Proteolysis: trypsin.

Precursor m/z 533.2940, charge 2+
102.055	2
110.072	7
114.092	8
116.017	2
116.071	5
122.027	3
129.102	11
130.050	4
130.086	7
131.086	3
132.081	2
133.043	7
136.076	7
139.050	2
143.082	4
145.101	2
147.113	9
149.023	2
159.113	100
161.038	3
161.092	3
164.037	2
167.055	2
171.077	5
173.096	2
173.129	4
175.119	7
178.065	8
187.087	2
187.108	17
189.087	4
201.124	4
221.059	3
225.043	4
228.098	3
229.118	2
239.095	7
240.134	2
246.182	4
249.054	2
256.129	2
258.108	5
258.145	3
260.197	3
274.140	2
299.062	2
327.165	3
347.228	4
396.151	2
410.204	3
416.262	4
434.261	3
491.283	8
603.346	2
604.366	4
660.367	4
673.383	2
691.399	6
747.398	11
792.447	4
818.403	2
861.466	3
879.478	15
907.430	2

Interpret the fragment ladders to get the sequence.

In neutral form, the 2+ precursor at m/z 533.2940 has a mass of 1064.573 Da.

y-ion ladder, read starting at the C-terminus, from H2O plus a proton (19.018):
y1 147.113: +128.095 = K
y2 246.182: +99.069 = V
y3 347.228: +101.046 = T
y4 434.261: +87.033 = S
y5 491.283: +57.022 = G
y6 604.366: +113.083 = L/I
y7 691.399: +87.033 = S
y8 792.447: +101.048 = T
y9 879.478: +87.031 = S
What is left from the last y ion to MH+: 186.10 = maybe S + V; order not shown

The b ions, taken from the N-terminus, build up from a proton (1.007):
b2 187.108: +186.101 = maybe S + V; order not shown
b3 274.140: +87.032 = S

These steps get as far as [186.101]STSLGSTVK, leaving the gaps open. Any L could be I.

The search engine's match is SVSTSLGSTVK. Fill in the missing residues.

Gap 186.101 -> SV (186.100)
Total: 1064.571 Da calculated, 1064.573 Da from the precursor.

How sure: 99%
Ion assignments: 129.102 = y1-18; 130.086 = y1-17; 147.113 = y1; 159.113 = a2; 161.092 = internal ST-28; 171.077 = internal ST-18; 173.129 = internal SL-28; 187.108 = b2; 189.087 = internal ST; 201.124 = internal SL; 240.134 = internal SLG-18; 246.182 = y2; 256.129 = b3-18; 258.145 = internal SLG; 274.140 = b3; 347.228 = y3; 434.261 = y4; 491.283 = y5; 604.366 = y6; 673.383 = y7-18; 691.399 = y7; 792.447 = y8; 861.466 = y9-18; 879.478 = y9